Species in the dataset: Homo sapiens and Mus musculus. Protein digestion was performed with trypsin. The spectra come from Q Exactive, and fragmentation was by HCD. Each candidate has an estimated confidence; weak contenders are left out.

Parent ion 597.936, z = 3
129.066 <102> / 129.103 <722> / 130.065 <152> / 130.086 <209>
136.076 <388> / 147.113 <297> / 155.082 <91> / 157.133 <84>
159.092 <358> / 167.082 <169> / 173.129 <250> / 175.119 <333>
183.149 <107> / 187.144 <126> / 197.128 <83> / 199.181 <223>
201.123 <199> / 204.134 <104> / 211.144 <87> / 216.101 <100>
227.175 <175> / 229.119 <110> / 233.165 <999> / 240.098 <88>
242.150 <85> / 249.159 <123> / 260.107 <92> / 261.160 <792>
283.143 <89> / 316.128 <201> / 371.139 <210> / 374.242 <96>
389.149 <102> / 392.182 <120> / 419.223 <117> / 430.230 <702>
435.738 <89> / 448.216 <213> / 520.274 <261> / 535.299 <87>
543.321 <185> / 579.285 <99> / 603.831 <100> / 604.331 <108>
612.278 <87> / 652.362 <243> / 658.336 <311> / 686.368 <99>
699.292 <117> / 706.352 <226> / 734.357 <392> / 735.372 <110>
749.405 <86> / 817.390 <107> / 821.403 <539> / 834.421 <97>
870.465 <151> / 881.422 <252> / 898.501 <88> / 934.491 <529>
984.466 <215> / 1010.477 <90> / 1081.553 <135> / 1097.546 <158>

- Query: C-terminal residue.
  It is lysine (K).

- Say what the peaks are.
  147.11 y1 +K, 261.16 y2 +N, 419.22 y4 +GT, 520.27 y5 +T, 706.35 y6 +W, 834.42 y7 +Q, 389.15 b3 +EMQ, 699.29 b5 +YF, 129.10 y1-H2O, 130.09 y1-NH3, 817.39 y7-NH3, 612.28 y10-NH3++, 371.14 b3-H2O, 136.08 Imm-Y, 159.09 Imm-W

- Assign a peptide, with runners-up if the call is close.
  {"EMQYFMQQWTGTNK": 0.99}
Probable second peptide in the scan: LFLYDLPEGK, charge 2, m/z 597.83; its peaks: 204.13 y2, 374.24 b3, 430.23 y4, 821.40 y7, 934.49 y8, 1081.55 y9